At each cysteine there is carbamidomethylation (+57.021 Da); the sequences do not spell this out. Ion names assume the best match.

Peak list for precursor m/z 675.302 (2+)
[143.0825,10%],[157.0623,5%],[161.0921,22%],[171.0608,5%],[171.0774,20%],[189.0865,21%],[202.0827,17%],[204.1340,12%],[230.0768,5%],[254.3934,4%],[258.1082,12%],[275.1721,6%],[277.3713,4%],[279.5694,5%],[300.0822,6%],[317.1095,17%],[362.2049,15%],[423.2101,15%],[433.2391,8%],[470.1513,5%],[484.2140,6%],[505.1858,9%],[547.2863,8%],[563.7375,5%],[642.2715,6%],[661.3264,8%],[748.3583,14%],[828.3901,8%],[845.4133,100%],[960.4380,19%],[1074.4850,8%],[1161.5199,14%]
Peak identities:
  161.09 a2
  171.08 b2-H2O
  189.09 b2
  202.08 SN internal
  204.13 y2
  230.08 ND internal
  258.11 b3-H2O
  275.17 y3
  317.11 SND internal
  362.20 y4
  423.21 y9 2+
  433.24 y5
  484.21 PSNNA internal
  505.19 b5
  547.29 y6
  661.33 y7
  748.36 y8
  828.39 y9-NH3
  845.41 y9
  960.44 y10
  1074.49 y11
  1161.52 y12
Proposed sequence: STSNDPSNNASAGK (near certain)
Elemental formula: C51H84N18O25 | Bonds covered: 11 of 13 | Observed mass: 1348.589 Da

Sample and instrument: Proteins were proteolysed with trypsin. How were the spectra acquired? On Orbitrap Exploris 240, using HCD.